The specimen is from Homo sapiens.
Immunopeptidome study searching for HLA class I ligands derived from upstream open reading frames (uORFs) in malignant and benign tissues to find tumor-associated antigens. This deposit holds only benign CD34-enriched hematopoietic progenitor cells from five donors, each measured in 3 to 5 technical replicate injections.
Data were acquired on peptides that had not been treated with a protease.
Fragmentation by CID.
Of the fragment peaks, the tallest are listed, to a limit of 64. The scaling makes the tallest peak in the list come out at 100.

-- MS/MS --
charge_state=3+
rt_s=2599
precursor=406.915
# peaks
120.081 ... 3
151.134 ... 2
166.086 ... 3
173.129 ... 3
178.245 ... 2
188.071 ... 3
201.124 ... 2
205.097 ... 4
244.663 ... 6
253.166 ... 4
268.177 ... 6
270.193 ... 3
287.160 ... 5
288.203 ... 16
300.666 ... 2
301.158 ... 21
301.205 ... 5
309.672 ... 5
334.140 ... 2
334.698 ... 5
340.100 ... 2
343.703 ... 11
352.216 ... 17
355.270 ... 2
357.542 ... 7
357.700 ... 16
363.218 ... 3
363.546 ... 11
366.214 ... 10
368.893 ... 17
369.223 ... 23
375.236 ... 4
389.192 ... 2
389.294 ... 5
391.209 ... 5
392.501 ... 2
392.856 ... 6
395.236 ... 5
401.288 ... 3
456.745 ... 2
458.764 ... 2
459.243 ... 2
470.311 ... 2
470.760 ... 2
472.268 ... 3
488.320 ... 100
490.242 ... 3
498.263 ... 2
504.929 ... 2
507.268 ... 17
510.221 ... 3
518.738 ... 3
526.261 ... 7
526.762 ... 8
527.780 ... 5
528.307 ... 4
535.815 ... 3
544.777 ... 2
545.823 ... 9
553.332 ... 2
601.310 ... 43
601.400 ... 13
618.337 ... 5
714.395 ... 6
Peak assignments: {"288.203": "y2+ +RL", "401.288": "y3+ +L", "488.320": "y4+ +S", "244.663": "y4++", "601.400": "y5+ +I", "301.205": "y5++", "545.823": "y9++", "618.337": "b5+", "309.672": "b5++", "366.214": "b6++ +I", "270.193": "y2-H2O+", "470.311": "y4-H2O+", "458.764": "y8-H2O++", "268.177": "b2-NH3+", "472.268": "b4-NH3+", "601.310": "b5-NH3+", "300.666": "b5-H2O++", "301.158": "b5-NH3++", "714.395": "b6-NH3+", "357.700": "b6-NH3++", "173.129": "int(IS-CO)", "201.124": "int(IS)", "205.097": "int(FG)", "334.140": "int(FGE)", "490.242": "int(RFGE)", "120.081": "Imm-F"}
Call: KRFGEISLRL (0.99)
Chemical formula: C55H95N17O14
Calculated monoisotopic mass: 1217.7244 Da
Matched intensity: 58%
Cleavages seen: 5 of 9
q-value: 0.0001
From protein: Putative RNA-binding protein 15B (RBM15B, Q8NDT2)
Neutral mass: 1217.723 Da
Order taken from the database: R2-E5, R9-L10